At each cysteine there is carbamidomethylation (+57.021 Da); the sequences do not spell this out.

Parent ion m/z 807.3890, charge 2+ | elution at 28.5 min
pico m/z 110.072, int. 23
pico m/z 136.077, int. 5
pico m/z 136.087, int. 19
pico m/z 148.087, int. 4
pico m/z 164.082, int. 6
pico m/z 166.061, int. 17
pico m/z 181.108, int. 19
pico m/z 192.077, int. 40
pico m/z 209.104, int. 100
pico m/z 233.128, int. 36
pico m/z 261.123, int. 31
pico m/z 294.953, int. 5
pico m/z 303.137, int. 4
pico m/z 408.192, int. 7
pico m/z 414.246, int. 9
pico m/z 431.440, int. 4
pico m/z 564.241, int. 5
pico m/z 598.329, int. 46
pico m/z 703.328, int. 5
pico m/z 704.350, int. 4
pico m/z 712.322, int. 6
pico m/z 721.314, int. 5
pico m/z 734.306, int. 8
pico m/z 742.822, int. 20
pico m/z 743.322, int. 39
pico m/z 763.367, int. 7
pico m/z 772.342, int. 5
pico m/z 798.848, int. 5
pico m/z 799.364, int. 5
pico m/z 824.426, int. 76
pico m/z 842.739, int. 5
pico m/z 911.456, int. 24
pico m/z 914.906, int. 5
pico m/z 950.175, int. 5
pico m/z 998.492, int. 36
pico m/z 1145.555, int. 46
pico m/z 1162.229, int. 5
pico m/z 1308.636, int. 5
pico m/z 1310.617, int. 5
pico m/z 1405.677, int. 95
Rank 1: AHPYFSSPEPSPAAR (99%)
Molecular formula: C73H104N20O22
Monoisotopic mass: 1612.7634 Da
Matched intensity: 72%
Cleavages seen: 8 of 14
Source protein: Cyclin-dependent kinase 3 (CDK3, Q00526)
Taxon: Homo sapiens
Residues whose order the peaks leave open: A1-H2, P8-E9, P10-S11, P12-R15
Fragment annotation: 110.072 -> imm. H, 136.077 -> imm. Y, 181.108 -> a2, 209.104 -> b2, 233.128 -> int(PY-CO), 261.123 -> int(PY), 408.192 -> int(PYF), 414.246 -> y4, 598.329 -> y6, 703.328 -> b6, 763.367 -> y14-NH3 2+, 772.342 -> b7-H2O, 824.426 -> y8, 911.456 -> y9, 998.492 -> y10, 1145.555 -> y11, 1308.636 -> y12, 1405.677 -> y13

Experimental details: Organism of origin: Homo sapiens. Precursor fragmentation: HCD.